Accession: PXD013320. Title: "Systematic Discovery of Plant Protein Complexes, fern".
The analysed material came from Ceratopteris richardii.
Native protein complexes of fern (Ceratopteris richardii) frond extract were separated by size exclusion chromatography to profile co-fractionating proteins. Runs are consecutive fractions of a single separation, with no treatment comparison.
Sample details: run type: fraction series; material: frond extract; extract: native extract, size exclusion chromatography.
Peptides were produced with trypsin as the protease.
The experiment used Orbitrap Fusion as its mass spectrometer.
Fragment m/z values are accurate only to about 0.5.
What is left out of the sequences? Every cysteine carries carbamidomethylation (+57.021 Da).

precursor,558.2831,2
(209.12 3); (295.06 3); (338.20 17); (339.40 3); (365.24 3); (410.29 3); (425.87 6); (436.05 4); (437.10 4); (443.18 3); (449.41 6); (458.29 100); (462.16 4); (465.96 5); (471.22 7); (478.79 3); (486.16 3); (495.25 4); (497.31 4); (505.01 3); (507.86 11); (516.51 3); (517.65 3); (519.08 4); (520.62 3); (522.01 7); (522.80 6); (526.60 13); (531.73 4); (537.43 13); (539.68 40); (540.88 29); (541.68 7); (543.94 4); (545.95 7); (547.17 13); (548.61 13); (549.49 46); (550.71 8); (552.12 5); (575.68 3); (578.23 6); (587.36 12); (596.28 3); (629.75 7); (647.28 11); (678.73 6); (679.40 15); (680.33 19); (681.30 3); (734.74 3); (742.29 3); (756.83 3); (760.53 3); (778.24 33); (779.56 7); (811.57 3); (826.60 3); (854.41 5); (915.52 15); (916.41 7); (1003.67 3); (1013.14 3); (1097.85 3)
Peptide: TVHVNENFR
Est. probability: 98%
PTMs: none; Formula: C48H74N16O15; Monoisotopic mass: 1114.5520 Da; Error: -0.3 ppm; Share of listed intensity explained: 47%; Cleavages seen: 5 of 8; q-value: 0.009; Source protein: Thylakoid lumenal protein TL20.3, chloroplastic (KP509_20G040100, A0A8T2SHX8); Residues: 133-141; Species: Ceratopteris richardii; Measured neutral mass: 1114.552 Da; Order not shown by the fragments: N5-E6, N7-R9
Fragment ions:
(209.12 3) none; (295.06 3) none; (338.20 17) b3; (339.40 3) none; (365.24 3) none; (410.29 3) none; (425.87 6) none; (436.05 4) none; (437.10 4) none; (443.18 3) none; (449.41 6) none; (458.29 100) y7(2+); (462.16 4) none; (465.96 5) none; (471.22 7) none; (478.79 3) none; (486.16 3) none; (495.25 4) none; (497.31 4) none; (505.01 3) none; (507.86 11) y8(2+); (516.51 3) none; (517.65 3) none; (519.08 4) none; (520.62 3) none; (522.01 7) none; (522.80 6) none; (526.60 13) none; (531.73 4) none; (537.43 13) none; (539.68 40) none; (540.88 29) none; (541.68 7) none; (543.94 4) none; (545.95 7) none; (547.17 13) y4-H2O; (548.61 13) none; (549.49 46) precursor-H2O(2+); (550.71 8) none; (552.12 5) none; (575.68 3) none; (578.23 6) none; (587.36 12) none; (596.28 3) none; (629.75 7) none; (647.28 11) none; (678.73 6) none; (679.40 15) y5; (680.33 19) b6; (681.30 3) b6 M+1; (734.74 3) none; (742.29 3) none; (756.83 3) none; (760.53 3) y6-H2O; (778.24 33) y6; (779.56 7) none; (811.57 3) none; (826.60 3) none; (854.41 5) none; (915.52 15) y7; (916.41 7) y7 M+1; (1003.67 3) none; (1013.14 3) none; (1097.85 3) none